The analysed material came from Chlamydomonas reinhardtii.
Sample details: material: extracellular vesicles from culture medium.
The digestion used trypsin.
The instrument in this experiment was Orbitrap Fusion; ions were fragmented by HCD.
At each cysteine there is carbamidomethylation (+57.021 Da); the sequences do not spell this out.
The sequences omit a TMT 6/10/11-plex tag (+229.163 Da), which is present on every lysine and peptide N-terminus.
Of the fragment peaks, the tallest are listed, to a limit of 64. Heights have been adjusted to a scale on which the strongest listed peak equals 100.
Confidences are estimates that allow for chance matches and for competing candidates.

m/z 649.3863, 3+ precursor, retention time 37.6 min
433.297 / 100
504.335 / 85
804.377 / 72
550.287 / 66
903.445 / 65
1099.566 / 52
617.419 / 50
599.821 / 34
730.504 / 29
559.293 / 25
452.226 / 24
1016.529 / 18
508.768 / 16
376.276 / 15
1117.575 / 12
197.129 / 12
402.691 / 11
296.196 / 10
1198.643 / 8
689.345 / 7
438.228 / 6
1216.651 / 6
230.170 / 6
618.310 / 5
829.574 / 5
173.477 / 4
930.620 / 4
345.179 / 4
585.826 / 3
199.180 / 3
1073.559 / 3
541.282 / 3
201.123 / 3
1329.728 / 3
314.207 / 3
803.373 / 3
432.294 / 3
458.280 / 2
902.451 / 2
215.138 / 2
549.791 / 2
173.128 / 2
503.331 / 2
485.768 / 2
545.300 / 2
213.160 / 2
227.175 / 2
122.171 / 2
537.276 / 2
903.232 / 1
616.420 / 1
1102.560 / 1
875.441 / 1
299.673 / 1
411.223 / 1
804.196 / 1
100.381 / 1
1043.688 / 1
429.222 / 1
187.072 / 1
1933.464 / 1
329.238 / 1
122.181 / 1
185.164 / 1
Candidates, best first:
* VECADVLTVLLAGK: near certain, 99%
Theoretical neutral mass: 1945.1324 Da
Precursor mass error: +2.4 ppm
Explained intensity: 71%
Bond coverage: 13 of 13
Measured neutral mass: 1945.137 Da
Cleavage: one end was not made by the enzyme
Explained peaks:
433.297 → y2
504.335 → y3
804.377 → b5
903.445 → b6
1099.566 → b8-H2O
617.419 → y4
730.504 → y5
1016.529 → b7
376.276 → y1
1117.575 → b8
197.129 → LT-H2O internal
296.196 → VLT-H2O internal
1198.643 → b9-H2O
689.345 → b4
1216.651 → b9
230.170 → intact tag
618.310 → b3
829.574 → y6
930.620 → y7
199.180 → LL-CO internal
201.123 → TV internal
1329.728 → b10
314.207 → VLT internal
458.280 → b2
215.138 → LT internal
173.128 → TV-CO internal
213.160 → VL internal
227.175 → LL internal
187.072 → AD internal
329.238 → b1
185.164 → VL-CO internal